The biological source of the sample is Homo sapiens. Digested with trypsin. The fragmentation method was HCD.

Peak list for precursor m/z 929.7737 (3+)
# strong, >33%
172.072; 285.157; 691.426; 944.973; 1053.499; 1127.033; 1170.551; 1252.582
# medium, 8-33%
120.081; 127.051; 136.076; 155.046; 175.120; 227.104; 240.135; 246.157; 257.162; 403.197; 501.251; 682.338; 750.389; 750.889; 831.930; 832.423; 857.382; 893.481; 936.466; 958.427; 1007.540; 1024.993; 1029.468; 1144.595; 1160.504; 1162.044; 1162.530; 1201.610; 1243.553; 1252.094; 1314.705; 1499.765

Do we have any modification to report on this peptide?
Yes, the peptide has carbamidomethylation on C8.

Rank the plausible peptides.
GNLYSFGC(+57.02)PEYGQLGHNSDGKFIAR
P(correct): 99%
Not ruled out: none

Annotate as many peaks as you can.
120.081 -> imm F, 136.076 -> imm Y, 155.046 -> b2-NH3, 172.072 -> b2, 175.120 -> y1, 227.104 -> internal PE, 246.157 -> y2, 257.162 -> a3, 285.157 -> b3, 691.426 -> y6, 750.389 -> y14++, 750.889 -> y14++ M+1, 831.930 -> y15++, 893.481 -> y8, 936.466 -> y17-NH3++, 944.973 -> y17++, 1007.540 -> y9, 1024.993 -> y18++, 1053.499 -> y19++, 1127.033 -> y20++, 1144.595 -> y10, 1162.044 -> y21-NH3++, 1170.551 -> y21++, 1201.610 -> y11, 1243.553 -> y22-NH3++, 1252.094 -> y22++, 1314.705 -> y12, 1499.765 -> y14

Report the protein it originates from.
Protein RCC2 (RCC2, Q9P258), residues 273 to 297.

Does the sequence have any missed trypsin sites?
Yes: after K21 (1 in all).

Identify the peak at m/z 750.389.
What appears at m/z 750.389 is y14++, namely the last 14 residues (GQLGHNSDGKFIAR), charge 2+.

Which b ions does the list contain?
b2 and b3.